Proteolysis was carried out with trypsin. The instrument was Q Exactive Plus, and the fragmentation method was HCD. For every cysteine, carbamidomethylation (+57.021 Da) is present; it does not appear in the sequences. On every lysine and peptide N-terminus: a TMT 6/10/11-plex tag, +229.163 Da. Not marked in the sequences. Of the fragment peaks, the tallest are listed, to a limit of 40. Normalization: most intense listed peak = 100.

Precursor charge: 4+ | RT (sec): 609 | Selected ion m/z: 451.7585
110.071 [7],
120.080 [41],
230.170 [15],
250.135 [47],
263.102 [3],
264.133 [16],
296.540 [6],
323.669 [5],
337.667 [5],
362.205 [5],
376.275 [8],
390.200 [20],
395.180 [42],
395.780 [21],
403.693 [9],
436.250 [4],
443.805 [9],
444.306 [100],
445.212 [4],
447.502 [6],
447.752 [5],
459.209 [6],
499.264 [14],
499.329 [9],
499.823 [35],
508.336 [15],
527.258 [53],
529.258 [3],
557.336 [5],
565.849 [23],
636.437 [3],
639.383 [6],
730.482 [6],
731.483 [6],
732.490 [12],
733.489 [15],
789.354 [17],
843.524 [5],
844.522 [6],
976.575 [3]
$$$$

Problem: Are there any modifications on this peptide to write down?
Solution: None to report.

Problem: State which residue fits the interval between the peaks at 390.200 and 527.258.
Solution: Gap 137.058: histidine (H), residue mass 137.059.

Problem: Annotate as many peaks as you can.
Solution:
376.275,y1 +K
395.780,y3++ +GK
444.306,y4++ +P
296.540,y4+++
508.336,y5++ +Q
565.849,y6++ +D
639.383,y7++ +F
390.200,b1 +C
527.258,b2 +H
264.133,b2++
337.667,b3++ +F
789.354,b4 +D
395.180,b4++
459.209,b5++ +Q
499.823,y5-NH3++
557.336,y6-NH3++
362.205,a1
499.264,a2
447.502,precursor-NH3++++
263.102,FD internal
110.071,immonium H
120.080,immonium F
230.170,intact tag
447.752,precursor-NH3++++ isotope

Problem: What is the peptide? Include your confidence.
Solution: CHFDQPGKK [99%]

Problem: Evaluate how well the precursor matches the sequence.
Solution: m/z (calc) = 451.7590; error = -1.2 ppm.

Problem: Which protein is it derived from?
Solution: 60S ribosomal protein L13 (CTHT_0045000, G0S992, Chaetomium thermophilum), residues 24 to 32.

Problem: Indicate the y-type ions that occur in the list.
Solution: y1, y3, y4, y5, y6 and y7.